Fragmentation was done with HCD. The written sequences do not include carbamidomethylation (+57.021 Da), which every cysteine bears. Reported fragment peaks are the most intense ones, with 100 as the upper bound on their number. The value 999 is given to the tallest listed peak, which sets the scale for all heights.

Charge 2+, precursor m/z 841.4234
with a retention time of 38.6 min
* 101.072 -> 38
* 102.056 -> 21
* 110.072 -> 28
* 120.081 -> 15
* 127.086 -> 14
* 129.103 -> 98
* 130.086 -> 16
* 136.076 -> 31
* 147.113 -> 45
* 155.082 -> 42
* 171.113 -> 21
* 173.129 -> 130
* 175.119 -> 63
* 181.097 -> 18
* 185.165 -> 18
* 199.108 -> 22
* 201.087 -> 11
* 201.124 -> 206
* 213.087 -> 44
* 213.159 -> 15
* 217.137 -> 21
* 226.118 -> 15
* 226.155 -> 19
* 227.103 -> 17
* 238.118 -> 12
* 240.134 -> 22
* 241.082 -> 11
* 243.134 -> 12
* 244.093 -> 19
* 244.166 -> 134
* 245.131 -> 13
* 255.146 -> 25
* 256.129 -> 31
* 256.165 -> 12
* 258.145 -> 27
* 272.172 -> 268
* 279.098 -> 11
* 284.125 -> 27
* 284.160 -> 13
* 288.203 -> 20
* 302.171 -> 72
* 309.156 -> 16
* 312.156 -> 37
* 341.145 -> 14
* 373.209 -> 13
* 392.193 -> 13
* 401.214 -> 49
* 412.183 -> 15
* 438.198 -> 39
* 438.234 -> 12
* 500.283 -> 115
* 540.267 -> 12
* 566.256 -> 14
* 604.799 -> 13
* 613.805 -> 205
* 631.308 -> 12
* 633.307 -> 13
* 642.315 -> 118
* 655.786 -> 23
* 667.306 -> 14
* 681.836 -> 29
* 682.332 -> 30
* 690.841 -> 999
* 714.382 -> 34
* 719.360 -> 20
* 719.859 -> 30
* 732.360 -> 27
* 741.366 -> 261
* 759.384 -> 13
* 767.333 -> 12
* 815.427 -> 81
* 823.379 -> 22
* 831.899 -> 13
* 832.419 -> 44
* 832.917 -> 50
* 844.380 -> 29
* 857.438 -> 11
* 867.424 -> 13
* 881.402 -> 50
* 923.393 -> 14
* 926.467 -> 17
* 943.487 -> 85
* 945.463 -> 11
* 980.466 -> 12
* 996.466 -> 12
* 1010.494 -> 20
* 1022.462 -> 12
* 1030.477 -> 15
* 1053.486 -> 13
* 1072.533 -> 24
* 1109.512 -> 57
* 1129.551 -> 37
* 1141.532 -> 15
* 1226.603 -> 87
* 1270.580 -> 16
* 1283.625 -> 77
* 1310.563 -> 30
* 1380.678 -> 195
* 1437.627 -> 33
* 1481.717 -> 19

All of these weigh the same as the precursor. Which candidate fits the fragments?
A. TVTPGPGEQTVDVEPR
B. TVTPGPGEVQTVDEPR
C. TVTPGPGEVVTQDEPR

Option A.

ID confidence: confident
Fragment annotation:
101.07: Imm-Q
102.06: Imm-E
127.09: internal PG-CO
155.08: internal PG
171.11: internal TP-CO
173.13: a_2
175.12: y_1
181.10: internal TP-H2O
199.11: internal TP
201.12: b_2
227.10: internal EP
238.12: internal TPG-H2O
255.15: y_2-NH3
256.13: internal TPG
272.17: y_2
284.13: internal PGE
284.16: b_3-H2O
302.17: b_3
309.16: internal PGPG
341.15: internal GPGE
401.21: y_3
412.18: internal PGEQ
438.20: internal PGPGE
438.23: b_5-H2O
500.28: y_4
566.26: internal PGPGEQ
604.80: y_11-H2O++
613.81: y_11++
633.31: y_12-H2O++
642.32: y_12++
681.84: y_13-H2O++
682.33: y_13-NH3++
690.84: y_13++
714.38: y_6
732.36: y_14-H2O++
741.37: y_14++
815.43: y_7
832.42: parent-H2O++
832.92: parent-NH3++
867.42: b_9
926.47: y_8-NH3
943.49: y_8
1072.53: y_9
1129.55: y_10
1226.60: y_11
1283.63: y_12
1380.68: y_13
1481.72: y_14